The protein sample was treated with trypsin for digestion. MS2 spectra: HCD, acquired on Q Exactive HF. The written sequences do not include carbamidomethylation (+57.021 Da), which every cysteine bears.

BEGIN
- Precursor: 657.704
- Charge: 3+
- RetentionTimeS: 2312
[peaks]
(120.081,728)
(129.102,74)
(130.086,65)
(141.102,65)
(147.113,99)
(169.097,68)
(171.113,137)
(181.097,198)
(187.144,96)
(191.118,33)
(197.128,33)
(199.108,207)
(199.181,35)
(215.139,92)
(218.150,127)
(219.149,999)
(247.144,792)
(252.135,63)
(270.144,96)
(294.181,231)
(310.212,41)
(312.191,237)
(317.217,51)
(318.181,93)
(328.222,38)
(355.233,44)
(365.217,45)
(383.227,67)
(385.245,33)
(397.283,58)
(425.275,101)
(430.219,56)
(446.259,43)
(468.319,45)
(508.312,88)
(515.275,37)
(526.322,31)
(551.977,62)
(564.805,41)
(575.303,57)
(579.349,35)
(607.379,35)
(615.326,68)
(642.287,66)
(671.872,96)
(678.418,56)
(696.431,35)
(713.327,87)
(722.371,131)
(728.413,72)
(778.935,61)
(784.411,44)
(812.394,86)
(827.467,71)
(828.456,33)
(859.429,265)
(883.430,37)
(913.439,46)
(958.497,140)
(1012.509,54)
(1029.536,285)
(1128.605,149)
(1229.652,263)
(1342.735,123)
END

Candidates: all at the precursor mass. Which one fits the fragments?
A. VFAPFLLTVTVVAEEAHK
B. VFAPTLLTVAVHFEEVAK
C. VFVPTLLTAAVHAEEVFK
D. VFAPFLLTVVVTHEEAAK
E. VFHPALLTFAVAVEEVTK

Answer: B

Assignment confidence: 0.99
Peak labels: 147.113 is y1; 218.150 is y2; 317.217 is y3; 446.259 is y4; 575.303 is y5; 722.371 is y6; 859.429 is y7; 430.219 is y7(2+); 958.497 is y8; 1029.536 is y9; 515.275 is y9(2+); 1128.605 is y10; 564.805 is y10(2+); 1229.652 is y11; 615.326 is y11(2+); 1342.735 is y12; 671.872 is y12(2+); 728.413 is y13(2+); 778.935 is y14(2+); 827.467 is y15(2+); 551.977 is y15(3+); 247.144 is b2; 318.181 is b3; 129.102 is y1-H2O; 130.086 is y1-NH3; 1012.509 is y9-NH3; 219.149 is a2; 141.102 is AP-CO internal; 169.097 is AP internal; 171.113 is VA internal; 181.097 is PT-H2O internal; 187.144 is TL-CO internal; 197.128 is TL-H2O internal; 199.108 is PT internal; 215.139 is TL internal; 252.135 is APT-H2O internal; 270.144 is APT internal; 294.181 is PTL-H2O internal; 310.212 is TLL-H2O internal; 312.191 is PTL internal; 328.222 is TLL internal; 383.227 is APTL internal; 385.245 is LTVA internal; 425.275 is PTLL internal; 526.322 is PTLLT internal; 120.081 is imm. F